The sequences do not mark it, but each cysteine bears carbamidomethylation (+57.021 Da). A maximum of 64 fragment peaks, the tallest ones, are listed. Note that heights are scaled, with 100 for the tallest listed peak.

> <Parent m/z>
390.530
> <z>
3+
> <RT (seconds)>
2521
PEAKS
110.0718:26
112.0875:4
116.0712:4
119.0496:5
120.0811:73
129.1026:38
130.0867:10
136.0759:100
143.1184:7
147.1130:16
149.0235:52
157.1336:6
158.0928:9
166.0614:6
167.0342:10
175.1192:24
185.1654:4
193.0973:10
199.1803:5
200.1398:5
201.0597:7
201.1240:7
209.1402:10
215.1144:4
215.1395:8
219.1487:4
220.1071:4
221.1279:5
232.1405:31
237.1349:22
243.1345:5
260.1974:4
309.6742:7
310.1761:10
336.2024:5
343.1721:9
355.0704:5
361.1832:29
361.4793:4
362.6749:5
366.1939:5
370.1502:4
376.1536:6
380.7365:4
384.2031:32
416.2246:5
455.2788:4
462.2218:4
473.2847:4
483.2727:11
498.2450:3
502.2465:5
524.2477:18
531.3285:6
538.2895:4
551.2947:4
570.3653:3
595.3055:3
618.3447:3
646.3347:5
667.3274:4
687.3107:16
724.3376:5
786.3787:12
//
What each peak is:
136.08: Y immonium
120.08: F immonium
384.20: b3
232.14: y2
361.18: y3
110.07: H immonium
175.12: y1
237.13: internal VH
524.25: y4
687.31: y5
786.38: y6
483.27: b4
209.14: internal VH-28
343.17: y3-18
158.09: y1-17
646.33: b5
336.20: internal VHV
366.19: b3-18
112.09: R-17 immonium
462.22: y7^2
215.11: y2-17
455.28: a4
219.15: a2
618.34: a5
Proposed sequence: FVHVYYEGR [99%]
Mods: none
Chemical formula: C56H76N14O14
Theoretical neutral mass: 1168.5665 Da
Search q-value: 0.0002
Precursor neutral mass: 1168.568 Da

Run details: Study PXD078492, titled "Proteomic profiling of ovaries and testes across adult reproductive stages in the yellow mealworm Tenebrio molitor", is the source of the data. The sample analysed here came from Tenebrio molitor. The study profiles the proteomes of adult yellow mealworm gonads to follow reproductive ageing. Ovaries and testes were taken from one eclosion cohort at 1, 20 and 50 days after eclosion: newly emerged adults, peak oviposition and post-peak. Conditions of this sample: material: ovary; time: 1 days post-eclosion. The proteins underwent trypsin digestion. Instrument: Q Exactive HF (fragmentation by HCD).